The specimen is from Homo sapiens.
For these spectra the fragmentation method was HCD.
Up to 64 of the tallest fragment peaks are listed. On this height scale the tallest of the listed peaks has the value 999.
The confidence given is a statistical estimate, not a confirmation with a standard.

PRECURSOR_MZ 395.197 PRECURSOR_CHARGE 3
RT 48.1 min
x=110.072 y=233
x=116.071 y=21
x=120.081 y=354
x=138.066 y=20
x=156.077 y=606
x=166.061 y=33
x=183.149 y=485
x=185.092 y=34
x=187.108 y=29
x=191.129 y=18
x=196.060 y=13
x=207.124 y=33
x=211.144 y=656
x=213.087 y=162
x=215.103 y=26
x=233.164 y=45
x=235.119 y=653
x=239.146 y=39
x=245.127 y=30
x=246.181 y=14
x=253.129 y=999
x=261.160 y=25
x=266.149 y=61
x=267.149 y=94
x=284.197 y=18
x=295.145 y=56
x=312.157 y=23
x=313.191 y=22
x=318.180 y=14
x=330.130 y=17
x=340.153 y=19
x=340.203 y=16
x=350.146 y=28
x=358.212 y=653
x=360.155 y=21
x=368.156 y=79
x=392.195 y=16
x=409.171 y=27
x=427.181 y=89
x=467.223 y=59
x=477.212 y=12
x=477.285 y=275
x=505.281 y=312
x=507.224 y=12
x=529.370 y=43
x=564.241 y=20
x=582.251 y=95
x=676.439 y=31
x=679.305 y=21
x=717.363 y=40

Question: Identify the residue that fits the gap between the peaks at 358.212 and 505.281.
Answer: Spacing 147.069 -> phenylalanine (F), residue mass 147.068.

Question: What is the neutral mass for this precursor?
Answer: 1182.569 Da, found by subtracting 1.00728 from the m/z and multiplying the difference by 3.

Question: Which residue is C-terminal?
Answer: Histidine, i.e. H.

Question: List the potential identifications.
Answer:
1. PIFFPDVDPH (99%)

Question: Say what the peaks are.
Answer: 110.072: immonium H, 120.081: immonium F, 138.066: y1-H2O+, 156.077: y1+, 183.149: a2+, 185.092: internal PD-CO, 187.108: internal DV-CO, 211.144: b2+, 213.087: internal PD, 215.103: internal DV, 233.164: internal IF-CO, 235.119: y2-H2O+, 245.127: internal FP, 253.129: y2+, 261.160: internal IF, 267.149: internal FF-CO, 295.145: internal FF, 312.157: internal PDV, 330.130: internal DVD, 340.153: y6++, 340.203: b3-H2O+, 350.146: y3-H2O+, 358.212: b3+, 360.155: internal FPD, 368.156: y3+, 392.195: internal FFP, 427.181: internal PDVD, 467.223: y4+, 477.285: a4+, 505.281: b4+, 507.224: internal FFPD, 564.241: y5-H2O+, 582.251: y5+, 679.305: y6+, 717.363: b6+